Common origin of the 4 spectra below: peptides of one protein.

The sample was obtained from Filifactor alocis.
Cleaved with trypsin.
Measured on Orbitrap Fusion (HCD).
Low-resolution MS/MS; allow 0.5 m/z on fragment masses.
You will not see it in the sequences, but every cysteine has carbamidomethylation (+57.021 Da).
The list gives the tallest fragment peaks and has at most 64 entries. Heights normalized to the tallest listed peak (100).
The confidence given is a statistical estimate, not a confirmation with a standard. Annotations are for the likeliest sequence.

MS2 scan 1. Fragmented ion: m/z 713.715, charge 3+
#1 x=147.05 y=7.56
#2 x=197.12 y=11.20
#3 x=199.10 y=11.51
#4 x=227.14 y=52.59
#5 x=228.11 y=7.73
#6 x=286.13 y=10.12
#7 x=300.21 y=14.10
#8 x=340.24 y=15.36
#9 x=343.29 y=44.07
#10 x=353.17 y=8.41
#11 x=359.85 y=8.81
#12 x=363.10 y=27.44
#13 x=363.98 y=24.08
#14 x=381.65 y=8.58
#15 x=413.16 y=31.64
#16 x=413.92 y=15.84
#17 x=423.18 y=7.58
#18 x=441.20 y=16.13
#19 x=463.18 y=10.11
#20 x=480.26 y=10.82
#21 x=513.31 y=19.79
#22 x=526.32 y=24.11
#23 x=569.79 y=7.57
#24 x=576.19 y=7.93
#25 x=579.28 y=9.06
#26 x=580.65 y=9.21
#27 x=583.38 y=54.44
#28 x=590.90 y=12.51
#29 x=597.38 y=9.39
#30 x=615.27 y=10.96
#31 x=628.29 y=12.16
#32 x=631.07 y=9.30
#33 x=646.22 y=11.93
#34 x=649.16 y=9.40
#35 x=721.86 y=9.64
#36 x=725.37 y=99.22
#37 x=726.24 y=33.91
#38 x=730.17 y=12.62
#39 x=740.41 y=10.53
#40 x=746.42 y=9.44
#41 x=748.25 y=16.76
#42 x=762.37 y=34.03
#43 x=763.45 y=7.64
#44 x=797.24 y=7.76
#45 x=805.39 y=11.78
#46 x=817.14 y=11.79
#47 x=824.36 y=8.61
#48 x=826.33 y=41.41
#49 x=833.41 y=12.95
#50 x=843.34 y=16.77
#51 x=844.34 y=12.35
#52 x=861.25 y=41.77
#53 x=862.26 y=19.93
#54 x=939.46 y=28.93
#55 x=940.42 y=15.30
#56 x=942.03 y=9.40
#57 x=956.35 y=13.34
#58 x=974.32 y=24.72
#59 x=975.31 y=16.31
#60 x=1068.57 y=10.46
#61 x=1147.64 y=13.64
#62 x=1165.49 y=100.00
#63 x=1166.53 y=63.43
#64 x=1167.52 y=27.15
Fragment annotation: {"147.05": "y(1)", "286.13": "b(3)", "343.29": "y(3)", "363.10": "y(7) 2+", "513.31": "y(5)", "583.38": "y(11) 2+", "615.27": "b(6)", "628.29": "y(6)", "725.37": "y(7)", "726.24": "y(7) M+1", "762.37": "b(7)", "763.45": "b(7) M+1", "826.33": "y(8)", "833.41": "b(16)-H2O 2+ or a(8)", "843.34": "b(8)-H2O", "861.25": "b(8)", "862.26": "b(8) M+1", "939.46": "y(9)", "940.42": "y(9) M+1", "956.35": "b(9)-H2O or y(18) 2+", "974.32": "b(9)", "975.31": "b(9) M+1", "1068.57": "y(10)", "1165.49": "y(11)", "1166.53": "y(11) M+1"}
Candidate sequences:
#1 IDGLTDM(ox)VIPELTPDGLPVK | 0.99

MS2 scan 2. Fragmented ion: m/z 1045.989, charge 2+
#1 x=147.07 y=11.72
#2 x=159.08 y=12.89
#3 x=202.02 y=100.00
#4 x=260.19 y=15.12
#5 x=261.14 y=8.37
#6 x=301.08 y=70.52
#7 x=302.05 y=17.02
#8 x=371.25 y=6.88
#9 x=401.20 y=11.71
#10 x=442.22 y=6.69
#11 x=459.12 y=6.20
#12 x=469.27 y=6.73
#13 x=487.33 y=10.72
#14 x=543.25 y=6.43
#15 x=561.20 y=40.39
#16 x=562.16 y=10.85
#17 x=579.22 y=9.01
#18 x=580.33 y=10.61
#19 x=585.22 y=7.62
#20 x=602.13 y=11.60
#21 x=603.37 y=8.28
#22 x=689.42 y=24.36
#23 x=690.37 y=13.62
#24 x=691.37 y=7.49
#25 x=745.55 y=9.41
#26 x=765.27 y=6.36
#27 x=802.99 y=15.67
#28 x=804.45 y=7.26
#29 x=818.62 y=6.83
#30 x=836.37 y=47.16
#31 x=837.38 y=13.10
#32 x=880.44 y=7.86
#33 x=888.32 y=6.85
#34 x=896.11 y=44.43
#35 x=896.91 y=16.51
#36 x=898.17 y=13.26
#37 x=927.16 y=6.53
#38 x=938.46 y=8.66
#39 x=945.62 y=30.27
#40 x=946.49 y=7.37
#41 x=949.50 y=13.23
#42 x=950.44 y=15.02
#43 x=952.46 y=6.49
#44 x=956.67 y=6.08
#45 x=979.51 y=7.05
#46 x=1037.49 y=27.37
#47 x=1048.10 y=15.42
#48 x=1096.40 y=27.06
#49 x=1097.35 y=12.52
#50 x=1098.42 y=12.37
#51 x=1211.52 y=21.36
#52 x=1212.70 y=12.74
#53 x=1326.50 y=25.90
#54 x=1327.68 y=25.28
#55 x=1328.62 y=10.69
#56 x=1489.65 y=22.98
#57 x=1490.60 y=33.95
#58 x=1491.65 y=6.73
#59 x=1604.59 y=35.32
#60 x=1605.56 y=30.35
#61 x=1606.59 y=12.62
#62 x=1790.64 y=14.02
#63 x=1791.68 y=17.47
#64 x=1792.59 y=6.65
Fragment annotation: {"147.07": "y(1)", "159.08": "imm W", "202.02": "b(2)", "260.19": "y(2)", "301.08": "b(3)", "371.25": "y(3)-H2O", "459.12": "a(4)", "469.27": "b(4)-H2O", "487.33": "b(4)", "543.25": "y(5)-H2O", "561.20": "y(5)", "562.16": "y(5) M+1", "585.22": "b(5)-NH3", "602.13": "b(5)", "689.42": "y(6)", "690.37": "y(6) M+1", "745.55": "y(12) 2+", "765.27": "b(6)", "802.99": "y(13) 2+", "836.37": "y(7)", "837.38": "y(7) M+1", "880.44": "b(7)", "896.11": "y(14) 2+", "945.62": "y(15) 2+", "949.50": "y(8)", "1096.40": "y(9)", "1097.35": "y(9) M+1", "1211.52": "y(10)", "1212.70": "y(10) M+1", "1326.50": "y(11)", "1327.68": "y(11) M+1", "1489.65": "y(12)", "1604.59": "y(13)", "1605.56": "y(13) M+1", "1790.64": "y(14)", "1791.68": "y(14) M+1"}
Candidate sequences:
#1 SNVWDYDDFIFKGDELK | 0.99

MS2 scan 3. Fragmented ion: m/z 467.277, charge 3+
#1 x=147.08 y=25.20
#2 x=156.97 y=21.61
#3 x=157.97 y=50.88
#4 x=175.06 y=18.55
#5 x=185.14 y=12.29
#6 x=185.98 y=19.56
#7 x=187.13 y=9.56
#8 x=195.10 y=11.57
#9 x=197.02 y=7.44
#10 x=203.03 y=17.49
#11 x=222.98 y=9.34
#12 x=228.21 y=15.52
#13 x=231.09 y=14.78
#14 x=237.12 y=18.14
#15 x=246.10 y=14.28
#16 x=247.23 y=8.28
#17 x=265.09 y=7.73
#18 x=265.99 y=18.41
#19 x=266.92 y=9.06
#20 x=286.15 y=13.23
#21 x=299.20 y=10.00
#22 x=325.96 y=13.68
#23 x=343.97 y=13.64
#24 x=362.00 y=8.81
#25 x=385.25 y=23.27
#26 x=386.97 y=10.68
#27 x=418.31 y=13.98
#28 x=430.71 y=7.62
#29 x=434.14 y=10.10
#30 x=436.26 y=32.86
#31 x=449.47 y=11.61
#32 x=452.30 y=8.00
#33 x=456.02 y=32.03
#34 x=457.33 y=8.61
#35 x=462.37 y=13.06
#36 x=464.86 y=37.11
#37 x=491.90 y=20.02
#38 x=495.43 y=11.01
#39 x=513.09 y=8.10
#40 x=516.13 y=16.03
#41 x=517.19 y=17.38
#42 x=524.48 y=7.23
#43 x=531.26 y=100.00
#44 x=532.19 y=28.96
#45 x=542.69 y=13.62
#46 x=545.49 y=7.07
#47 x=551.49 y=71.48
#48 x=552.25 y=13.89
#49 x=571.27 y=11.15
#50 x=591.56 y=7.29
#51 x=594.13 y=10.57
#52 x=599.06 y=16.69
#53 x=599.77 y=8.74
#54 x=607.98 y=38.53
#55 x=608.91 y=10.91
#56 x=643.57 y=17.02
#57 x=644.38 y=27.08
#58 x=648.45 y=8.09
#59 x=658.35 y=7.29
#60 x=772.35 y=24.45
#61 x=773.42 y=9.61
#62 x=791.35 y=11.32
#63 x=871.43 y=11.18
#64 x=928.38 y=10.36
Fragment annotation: {"147.08": "y(1)", "157.97": "a(2)", "185.98": "b(2)", "246.10": "y(2)", "265.09": "b(5) 2+", "299.20": "b(3)", "386.97": "y(7) 2+", "434.14": "y(4)", "436.26": "y(8) 2+", "531.26": "y(5)", "532.19": "y(5) M+1", "551.49": "y(10) 2+", "607.98": "y(11) 2+", "643.57": "y(12) 2+", "644.38": "y(6)", "772.35": "y(7)", "773.42": "y(7) M+1", "871.43": "y(8)"}
Candidate sequences:
#1 NALTEVKIPSTVK | 0.99

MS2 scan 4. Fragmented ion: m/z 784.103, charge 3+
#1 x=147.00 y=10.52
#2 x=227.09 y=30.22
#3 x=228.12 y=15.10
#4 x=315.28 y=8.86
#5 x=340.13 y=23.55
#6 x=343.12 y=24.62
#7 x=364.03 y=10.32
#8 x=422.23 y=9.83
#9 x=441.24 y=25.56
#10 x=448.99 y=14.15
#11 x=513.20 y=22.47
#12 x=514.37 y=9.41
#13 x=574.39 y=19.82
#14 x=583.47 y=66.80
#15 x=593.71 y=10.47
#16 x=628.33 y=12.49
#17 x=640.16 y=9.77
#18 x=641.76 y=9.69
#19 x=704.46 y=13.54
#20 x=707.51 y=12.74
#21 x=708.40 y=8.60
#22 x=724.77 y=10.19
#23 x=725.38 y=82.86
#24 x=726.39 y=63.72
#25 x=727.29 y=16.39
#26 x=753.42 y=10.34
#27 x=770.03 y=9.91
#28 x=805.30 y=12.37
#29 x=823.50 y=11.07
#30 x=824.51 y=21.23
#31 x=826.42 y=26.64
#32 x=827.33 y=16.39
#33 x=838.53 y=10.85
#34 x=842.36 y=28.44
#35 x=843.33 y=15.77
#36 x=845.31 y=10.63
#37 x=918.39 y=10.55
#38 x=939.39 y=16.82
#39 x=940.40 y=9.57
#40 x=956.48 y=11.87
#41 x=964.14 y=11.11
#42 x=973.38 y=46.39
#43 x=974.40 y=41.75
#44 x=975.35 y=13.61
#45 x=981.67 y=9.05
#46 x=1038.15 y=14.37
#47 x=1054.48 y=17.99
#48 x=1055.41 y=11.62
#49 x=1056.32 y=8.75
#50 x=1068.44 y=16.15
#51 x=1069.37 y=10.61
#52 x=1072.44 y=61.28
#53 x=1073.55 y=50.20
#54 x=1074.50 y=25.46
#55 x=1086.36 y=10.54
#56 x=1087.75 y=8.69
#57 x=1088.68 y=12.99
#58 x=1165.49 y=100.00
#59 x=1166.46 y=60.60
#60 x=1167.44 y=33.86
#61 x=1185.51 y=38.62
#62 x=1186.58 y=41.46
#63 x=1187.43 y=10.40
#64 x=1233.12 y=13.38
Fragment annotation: {"147.00": "y(1)", "343.12": "y(3)", "364.03": "b(7) 2+", "513.20": "y(5) or b(5)", "574.39": "y(11)-H2O 2+", "583.47": "y(11) 2+", "593.71": "b(11) 2+", "628.33": "y(6)", "641.76": "b(12) 2+", "725.38": "y(7)", "826.42": "y(8)", "827.33": "y(8) M+1", "842.36": "b(8)", "843.33": "b(8) M+1", "939.39": "y(9)", "940.40": "y(9) M+1", "973.38": "b(9)", "1054.48": "b(10)-H2O", "1068.44": "y(10)", "1069.37": "y(10) M+1", "1072.44": "b(10)", "1073.55": "b(10) M+1", "1165.49": "y(11)", "1166.46": "y(11) M+1", "1185.51": "b(11)"}
Candidate sequences:
#1 VKIDGLTDMVIPELTPDGLPVK | 0.99

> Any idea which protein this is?
Cell surface protein (HMPREF0389_01230, D6GSZ3).

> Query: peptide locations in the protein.
SNVWDYDDFIFKGDELK (2-18), VKIDGLTDMVIPELTPDGLPVK (28-49), IDGLTDMVIPELTPDGLPVK (30-49), NALTEVKIPSTVK (147-159).

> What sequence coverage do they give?
Residues covered: 52; residues in the protein: 197; coverage: 26%.